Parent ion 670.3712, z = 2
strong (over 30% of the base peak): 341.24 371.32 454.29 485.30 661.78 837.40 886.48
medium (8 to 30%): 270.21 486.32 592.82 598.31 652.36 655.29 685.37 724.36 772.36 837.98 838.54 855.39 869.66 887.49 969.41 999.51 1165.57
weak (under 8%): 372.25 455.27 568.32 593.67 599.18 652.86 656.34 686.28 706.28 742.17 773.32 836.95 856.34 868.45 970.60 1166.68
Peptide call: (ac)-INAINSSINPVR
Estimated confidence: confident, 99%
PTMs: acetylation on the N-terminus | Theoretical neutral mass: 1338.7256 Da | Precursor error: +1.7 ppm | Matched intensity: 91% | From protein: Uncharacterized protein (PCC_0893, B1X5T3) | Location: 2-13 | Neutral mass: 1338.728 Da | Residues whose order the peaks leave open: P10-V11
Identified fragments:
- 270.21: b2
- 341.24: b3
- 371.32: y3
- 372.25: y3 iso1
- 454.29: b4
- 455.27: b4 iso1
- 485.30: y4
- 486.32: y4 iso1
- 568.32: b5
- 592.82: y11++
- 598.31: y5
- 599.18: y5 iso1
- 655.29: b6
- 656.34: b6 iso1
- 661.78: precursor-H2O++
- 685.37: y6
- 686.28: y6 iso1
- 724.36: b7-H2O
- 772.36: y7
- 773.32: y7 iso1
- 837.40: b8-H2O
- 855.39: b8
- 856.34: b8 iso1
- 868.45: y8-H2O
- 886.48: y8
- 887.49: y8 iso1
- 969.41: b9
- 970.60: b9 iso1
- 999.51: y9
- 1165.57: b11

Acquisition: This one is from Paulinella chromatophora. Sample conditions: material: cells; channels: 10 differential centrifugation fractions plus whole cell lysate. Digestion was done with trypsin. Instrument and fragmentation method: Orbitrap Fusion Lumos, CID. MS2 resolution: low (0.5 m/z tolerance).